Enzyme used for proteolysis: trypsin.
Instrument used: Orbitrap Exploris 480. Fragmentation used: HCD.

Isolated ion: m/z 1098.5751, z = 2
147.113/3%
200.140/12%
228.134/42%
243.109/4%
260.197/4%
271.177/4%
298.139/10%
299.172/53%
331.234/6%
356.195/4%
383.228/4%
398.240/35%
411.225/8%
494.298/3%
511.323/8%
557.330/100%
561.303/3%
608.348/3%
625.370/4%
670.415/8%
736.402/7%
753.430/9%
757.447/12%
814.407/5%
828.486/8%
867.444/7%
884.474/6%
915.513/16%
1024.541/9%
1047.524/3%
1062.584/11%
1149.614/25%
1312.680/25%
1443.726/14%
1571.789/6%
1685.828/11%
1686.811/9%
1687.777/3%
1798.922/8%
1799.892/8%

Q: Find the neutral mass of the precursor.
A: 2195.136 Da. Working: subtract the proton mass 1.00728 from the m/z, then multiply by 2.

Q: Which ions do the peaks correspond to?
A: 147.11 y1; 260.20 y2; 331.23 y3; 557.33 y5; 670.42 y6; 757.45 y7; 828.49 y8; 915.51 y9; 1062.58 y10; 1149.61 y11; 1312.68 y12; 1443.73 y13; 1571.79 y14; 1685.83 y15; 1798.92 y16; 228.13 b2; 299.17 b3; 398.24 b4; 511.32 b5; 625.37 b6; 753.43 b7; 884.47 b8; 1047.52 b9; 494.30 b5-NH3; 608.35 b6-NH3; 736.40 b7-NH3; 867.44 b8-NH3; 200.14 a2; 271.18 a3; 243.11 NQ internal; 298.14 PEA internal; 356.20 LNQ internal; 411.23 IPEA internal

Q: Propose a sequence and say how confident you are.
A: NLAVLNQMYSFSASIPEAIK (0.99)

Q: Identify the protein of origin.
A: Peptidase S8 and S53 subtilisin kexin sedolisin (Celly_1303, F0RH90, Cellulophaga lytica), residues 220 to 239.